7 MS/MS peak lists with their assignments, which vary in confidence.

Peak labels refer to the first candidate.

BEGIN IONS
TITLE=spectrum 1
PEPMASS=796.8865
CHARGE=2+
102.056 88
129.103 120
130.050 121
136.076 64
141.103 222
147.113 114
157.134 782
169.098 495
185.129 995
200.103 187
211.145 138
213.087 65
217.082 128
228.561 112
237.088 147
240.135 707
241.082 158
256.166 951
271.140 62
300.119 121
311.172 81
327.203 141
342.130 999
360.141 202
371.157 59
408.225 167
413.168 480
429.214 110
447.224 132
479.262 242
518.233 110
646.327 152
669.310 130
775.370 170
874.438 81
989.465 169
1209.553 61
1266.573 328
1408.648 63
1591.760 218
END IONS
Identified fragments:
* 185.13 = b2+
* 256.17 = b3+
* 157.13 = a2+
* 1266.57 = y11+
* 200.10 = internal AAG
* 775.37 = y6+
* 989.47 = y8+
* 646.33 = y5+
* 327.20 = b4+
* 669.31 = y12++
* 429.21 = y7-NH3++
* 518.23 = y4+
* 102.06 = imm. E
* 874.44 = y7+
* 136.08 = imm. Y
* 1408.65 = y13+
* 1209.55 = y10+
First choice: ALAAGGYDVEKNNS[Formyl]R (favoured)

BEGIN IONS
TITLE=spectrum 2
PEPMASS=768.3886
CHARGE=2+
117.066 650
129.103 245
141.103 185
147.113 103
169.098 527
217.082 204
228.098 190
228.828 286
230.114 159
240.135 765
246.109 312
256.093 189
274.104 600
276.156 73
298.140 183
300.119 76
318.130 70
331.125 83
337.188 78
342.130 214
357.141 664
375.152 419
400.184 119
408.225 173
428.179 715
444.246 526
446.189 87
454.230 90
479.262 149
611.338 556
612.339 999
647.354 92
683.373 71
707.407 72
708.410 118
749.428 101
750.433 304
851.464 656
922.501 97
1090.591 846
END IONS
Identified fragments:
* 612.34 = y6+
* 1090.59 = y12+
* 240.14 = internal APA
* 428.18 = b4-H2O+
* 357.14 = b3-H2O+
* 851.46 = y9+
* 117.07 = a1+
* 274.10 = b2+
* 169.10 = internal AP
* 444.25 = y4+
* 375.15 = b3+
* 246.11 = a2+
* 129.10 = y1-H2O+
* 256.09 = b2-H2O+
* 141.10 = internal AP-CO
* 298.14 = internal PAE
* 408.23 = internal PAAPA
* 479.26 = internal PAAPAA
* 147.11 = y1+
* 922.50 = y10+
* 446.19 = b4+
* 337.19 = internal PAAP
* 276.16 = y2+
* 683.37 = y7+
First choice: [Carbamidomethyl]-SETAPAAPAAPAPAEK (uncertain); else SE[Carbamidomethyl]TAPAAPAAPAPAEK (outside chance)

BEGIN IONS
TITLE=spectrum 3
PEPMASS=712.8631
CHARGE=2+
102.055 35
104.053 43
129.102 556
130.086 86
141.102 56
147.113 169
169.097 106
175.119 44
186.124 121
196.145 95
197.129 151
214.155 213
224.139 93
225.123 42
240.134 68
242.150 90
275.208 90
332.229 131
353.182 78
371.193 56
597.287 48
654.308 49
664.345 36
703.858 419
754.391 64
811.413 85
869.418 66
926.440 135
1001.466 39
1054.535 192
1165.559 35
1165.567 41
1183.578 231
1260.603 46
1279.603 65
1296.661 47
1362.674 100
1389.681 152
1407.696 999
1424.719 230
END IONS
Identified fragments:
* 129.10 = y1-H2O+
* 703.86 = p-H2O++
* 1183.58 = y9+
* 1424.72 = p+
* 214.16 = a2+
* 1054.54 = y8+
* 147.11 = y1+
* 926.44 = y7+
* 332.23 = y2+
* 224.14 = b2-H2O+
* 242.15 = b2+
* 130.09 = y1-NH3+
* 811.41 = y6+
* 353.18 = b3-H2O+
* 371.19 = b3+
* 597.29 = b5-NH3+
* 1296.66 = y10+
* 1260.60 = b10-H2O+
* 104.05 = imm. M
* 225.12 = b2-NH3+
* 1165.57 = y9-H2O+
* 664.35 = y5+
* 102.06 = imm. E
First choice: QLEKDFNSMK[Carbamidomethyl]K (uncertain); else QLEKD[Carbamidomethyl]FNSMKK (outside chance); else QLEK[Carbamidomethyl]DFNSMKK (outside chance)

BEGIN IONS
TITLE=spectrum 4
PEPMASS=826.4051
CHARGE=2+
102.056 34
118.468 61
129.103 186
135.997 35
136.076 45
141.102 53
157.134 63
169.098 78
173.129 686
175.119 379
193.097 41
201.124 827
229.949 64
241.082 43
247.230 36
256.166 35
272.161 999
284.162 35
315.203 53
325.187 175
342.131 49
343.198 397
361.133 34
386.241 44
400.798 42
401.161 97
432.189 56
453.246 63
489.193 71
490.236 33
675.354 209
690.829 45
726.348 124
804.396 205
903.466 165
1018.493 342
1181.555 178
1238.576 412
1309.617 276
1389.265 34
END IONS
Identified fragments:
* 272.16 = b3+
* 201.12 = b2+
* 173.13 = a2+
* 1238.58 = y10+
* 343.20 = b4+
* 175.12 = y1+
* 1018.49 = y8+
* 1309.62 = y11+
* 675.35 = y5+
* 804.40 = y6+
* 1181.56 = y9+
* 325.19 = b4-H2O+
* 903.47 = y7+
* 726.35 = y13++
* 453.25 = b6-H2O+
* 315.20 = a4+
* 690.83 = y12++
* 136.08 = imm. Y
* 256.17 = internal LAA
* 102.06 = imm. E
* 490.24 = y4+
First choice: SLAAAGYDVEK[Carbamidomethyl]NNSR (favoured)

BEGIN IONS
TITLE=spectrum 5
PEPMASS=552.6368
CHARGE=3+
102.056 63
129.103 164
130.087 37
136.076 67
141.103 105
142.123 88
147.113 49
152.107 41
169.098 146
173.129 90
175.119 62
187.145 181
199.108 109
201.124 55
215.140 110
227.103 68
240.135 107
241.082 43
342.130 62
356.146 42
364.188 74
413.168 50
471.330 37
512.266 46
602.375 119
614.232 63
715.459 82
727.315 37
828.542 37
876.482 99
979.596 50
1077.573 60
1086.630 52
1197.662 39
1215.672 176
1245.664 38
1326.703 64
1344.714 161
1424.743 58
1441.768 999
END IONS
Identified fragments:
* 1441.77 = y11+
* 187.15 = a2+
* 1215.67 = y9+
* 1344.71 = y10+
* 602.38 = y4+
* 215.14 = b2+
* 199.11 = internal TP
* 715.46 = y5+
* 227.10 = internal PE
* 1326.70 = y10-H2O+
* 614.23 = internal PEEEE
* 102.06 = imm. E
* 175.12 = y1+
* 1424.74 = y11-NH3+
* 1086.63 = y8+
* 356.15 = internal PEE
* 1197.66 = y9-H2O+
* 828.54 = y6+
* 727.32 = internal PEEEEI
First choice: LTPEEEEILNK[Carbamidomethyl]KR (uncertain); else LTPEEEEILNKK[Carbamidomethyl]R (outside chance)

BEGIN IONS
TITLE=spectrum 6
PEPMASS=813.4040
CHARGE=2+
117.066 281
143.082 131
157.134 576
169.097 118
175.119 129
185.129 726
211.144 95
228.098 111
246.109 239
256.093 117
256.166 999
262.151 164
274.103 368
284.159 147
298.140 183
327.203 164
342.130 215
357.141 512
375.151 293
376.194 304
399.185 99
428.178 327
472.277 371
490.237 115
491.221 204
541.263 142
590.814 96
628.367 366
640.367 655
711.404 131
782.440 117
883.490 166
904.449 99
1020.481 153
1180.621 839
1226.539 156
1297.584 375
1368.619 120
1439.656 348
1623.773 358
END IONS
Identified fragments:
* 1180.62 = y12+
* 640.37 = y6+
* 357.14 = b3-H2O+
* 472.28 = y4+
* 274.10 = b2+
* 428.18 = b4-H2O+
* 375.15 = b3+
* 246.11 = a2+
* 298.14 = internal PAE
* 883.49 = y9+
* 541.26 = internal PAETAA
* 711.40 = y7+
* 782.44 = y8+
* 256.09 = b2-H2O+
* 399.19 = internal PAET
* 590.81 = y12++
First choice: SE[Carbamidomethyl]TAPAETAAPAPVEK (uncertain); else [Carbamidomethyl]-SETAPAETAAPAPVEK (outside chance)

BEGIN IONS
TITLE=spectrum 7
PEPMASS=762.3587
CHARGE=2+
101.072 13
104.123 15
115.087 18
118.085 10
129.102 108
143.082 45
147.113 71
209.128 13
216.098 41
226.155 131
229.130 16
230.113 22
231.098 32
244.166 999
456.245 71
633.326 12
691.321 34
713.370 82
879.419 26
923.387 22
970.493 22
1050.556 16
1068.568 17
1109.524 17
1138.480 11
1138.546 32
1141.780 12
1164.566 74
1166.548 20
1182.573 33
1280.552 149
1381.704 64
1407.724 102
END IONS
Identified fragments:
* 244.17 = y2+
* 1280.55 = b13+
* 226.16 = y2-H2O+
* 129.10 = y1-H2O+
* 713.37 = p-H3PO4++
* 147.11 = y1+
* 456.25 = y4+
* 143.08 = b2+
* 216.10 = internal SQ
* 691.32 = y13++
* 1182.57 = b13-H3PO4+
* 230.11 = b3+
* 970.49 = b11-H3PO4+
* 1166.55 = y11+
* 115.09 = a2+
* 1068.57 = y11-H3PO4+
* 1109.52 = y10+
* 101.07 = imm. Q
First choice: AASQGSGLKTS[Phospho]PDPK (favoured); else AASQGSGLKT[Phospho]SPDPK (outside chance); else AASQGS[Phospho]GLKTSPDPK (outside chance)
From protein: Lysine-rich nucleolar protein 1 (Knop1, Q9Z2Q2)
Location: 132-146

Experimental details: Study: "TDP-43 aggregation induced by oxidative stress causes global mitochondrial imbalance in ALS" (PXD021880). Species sampled: Mus musculus. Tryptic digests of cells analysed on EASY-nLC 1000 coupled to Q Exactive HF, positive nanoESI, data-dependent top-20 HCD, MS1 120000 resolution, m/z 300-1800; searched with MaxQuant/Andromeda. Digestion protease: trypsin. MS used: Q Exactive HF. Processing: isotope clusters collapsed and converted to charge 1; other peaks left as measured.